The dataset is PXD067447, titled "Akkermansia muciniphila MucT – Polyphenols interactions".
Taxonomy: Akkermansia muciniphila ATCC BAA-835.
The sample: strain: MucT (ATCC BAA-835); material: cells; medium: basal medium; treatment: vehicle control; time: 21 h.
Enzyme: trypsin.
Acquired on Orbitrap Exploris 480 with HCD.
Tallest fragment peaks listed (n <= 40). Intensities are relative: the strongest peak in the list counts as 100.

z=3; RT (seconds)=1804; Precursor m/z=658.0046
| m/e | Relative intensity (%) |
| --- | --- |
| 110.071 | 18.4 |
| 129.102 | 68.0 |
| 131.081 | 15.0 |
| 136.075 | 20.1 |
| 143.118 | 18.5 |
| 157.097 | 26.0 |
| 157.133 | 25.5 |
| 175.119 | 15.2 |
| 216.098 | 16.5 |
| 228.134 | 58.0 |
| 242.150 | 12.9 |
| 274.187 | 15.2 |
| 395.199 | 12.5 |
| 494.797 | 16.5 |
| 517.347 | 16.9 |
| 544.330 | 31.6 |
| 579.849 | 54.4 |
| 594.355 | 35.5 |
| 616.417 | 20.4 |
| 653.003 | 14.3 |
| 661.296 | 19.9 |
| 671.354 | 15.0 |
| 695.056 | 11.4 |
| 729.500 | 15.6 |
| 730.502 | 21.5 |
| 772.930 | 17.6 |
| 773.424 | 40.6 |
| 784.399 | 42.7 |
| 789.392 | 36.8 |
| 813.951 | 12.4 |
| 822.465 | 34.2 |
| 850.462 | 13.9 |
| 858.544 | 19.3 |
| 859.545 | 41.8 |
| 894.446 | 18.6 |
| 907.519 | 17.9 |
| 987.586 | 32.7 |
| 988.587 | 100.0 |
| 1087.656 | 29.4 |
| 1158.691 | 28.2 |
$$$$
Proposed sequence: ALGYPEHSVDAIREMVGK
Posterior probability: 0.60
Other possibilities: something unlisted [0.40]
Fragment ions: Imm-H at 110.071, y1-H2O at 129.102, Imm-Y at 136.075, a2 at 157.133, b3 at 242.150, y12 2+ at 671.354, y14 2+ at 784.399, y16 2+ at 894.446
Looks chimeric with: GVAVEEIVKLTR, charge 2, m/z 657.39; its peaks: b2 at 157.097, y1 at 175.119, b3 at 228.134, y4 at 517.347, y5 at 616.417, y6 at 729.500, y7 at 858.544, y8 at 987.586